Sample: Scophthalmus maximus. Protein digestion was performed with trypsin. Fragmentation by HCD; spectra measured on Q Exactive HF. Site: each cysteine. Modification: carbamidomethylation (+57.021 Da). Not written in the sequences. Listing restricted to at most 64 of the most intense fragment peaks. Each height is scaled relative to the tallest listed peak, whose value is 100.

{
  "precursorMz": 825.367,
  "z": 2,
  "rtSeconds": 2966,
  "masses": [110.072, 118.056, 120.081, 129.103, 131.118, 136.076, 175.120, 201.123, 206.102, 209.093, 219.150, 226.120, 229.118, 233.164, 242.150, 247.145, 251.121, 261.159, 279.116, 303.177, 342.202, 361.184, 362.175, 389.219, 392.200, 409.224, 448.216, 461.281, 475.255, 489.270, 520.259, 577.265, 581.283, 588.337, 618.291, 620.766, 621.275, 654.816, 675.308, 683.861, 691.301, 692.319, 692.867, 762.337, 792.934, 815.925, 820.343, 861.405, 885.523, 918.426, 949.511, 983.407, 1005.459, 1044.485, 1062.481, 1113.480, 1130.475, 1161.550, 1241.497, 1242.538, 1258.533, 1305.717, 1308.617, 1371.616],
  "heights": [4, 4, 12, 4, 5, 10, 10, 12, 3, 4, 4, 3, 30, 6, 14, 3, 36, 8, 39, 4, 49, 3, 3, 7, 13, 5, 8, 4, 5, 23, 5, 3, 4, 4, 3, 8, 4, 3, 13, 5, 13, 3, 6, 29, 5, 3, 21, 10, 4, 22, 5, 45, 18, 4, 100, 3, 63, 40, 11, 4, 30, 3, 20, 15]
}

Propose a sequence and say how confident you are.
MFLQFYENESGER
Probability correct: 99%

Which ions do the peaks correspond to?
175.12 y1; 361.18 y3; 448.22 y4; 691.30 y6; 820.34 y7; 983.41 y8; 1130.48 y9; 1258.53 y10; 1371.62 y11; 279.12 b2; 392.20 b3; 520.26 b4; 1241.50 y10-NH3; 620.77 y10-H2O²⁺; 251.12 a2; 389.22 FLQ internal; 120.08 F immonium; 136.08 Y immonium
Probable co-eluting peptide: DLLFVGSGVSGGEEGAR/2 at m/z 825.41, with 229.12 b2; 303.18 y3; 342.20 b3; 489.27 b4; 588.34 b5; 675.31 y7; 762.34 y8; 861.41 y9; 918.43 y10; 1005.46 y11; 1062.48 y12; 1161.55 y13; 1308.62 y14